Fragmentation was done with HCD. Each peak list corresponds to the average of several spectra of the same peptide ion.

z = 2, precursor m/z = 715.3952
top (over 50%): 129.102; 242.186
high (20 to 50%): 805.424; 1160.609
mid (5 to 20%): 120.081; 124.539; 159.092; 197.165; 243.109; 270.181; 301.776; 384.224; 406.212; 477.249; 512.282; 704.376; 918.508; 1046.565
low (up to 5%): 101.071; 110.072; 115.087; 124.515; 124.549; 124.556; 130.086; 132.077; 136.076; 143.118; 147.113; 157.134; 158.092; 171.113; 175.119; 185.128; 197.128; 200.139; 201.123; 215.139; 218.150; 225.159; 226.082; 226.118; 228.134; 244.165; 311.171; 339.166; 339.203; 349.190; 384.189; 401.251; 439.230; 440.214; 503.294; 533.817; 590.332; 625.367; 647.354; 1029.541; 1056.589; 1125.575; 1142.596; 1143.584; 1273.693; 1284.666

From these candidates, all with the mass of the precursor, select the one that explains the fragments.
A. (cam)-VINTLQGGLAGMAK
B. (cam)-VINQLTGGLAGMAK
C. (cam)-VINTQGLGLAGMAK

Chosen: B ((cam)-VINQLTGGLAGMAK).

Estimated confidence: 99%
Explained peaks: 101.071 = immonium Q, 129.102 = a1, 130.086 = y1-NH3, 143.118 = int(GL-CO), 147.113 = y1, 157.134 = int(LA-CO), 171.113 = int(GL), 185.128 = int(LA), 197.128 = int(LT-H2O), 200.139 = y2-H2O, 201.123 = y2-NH3, 215.139 = int(LT), 218.150 = y2, 228.134 = int(IN), 242.186 = a2, 243.109 = int(NQ), 270.181 = b2, 349.190 = y3, 384.224 = b3, 406.212 = y4, 477.249 = y5, 512.282 = b4, 590.332 = y6, 625.367 = b5, 647.354 = y7, 704.376 = y8, 805.424 = y9, 918.508 = y10, 1029.541 = y11-NH3, 1046.565 = y11, 1142.596 = y12-H2O, 1143.584 = y12-NH3, 1160.609 = y12, 1273.693 = y13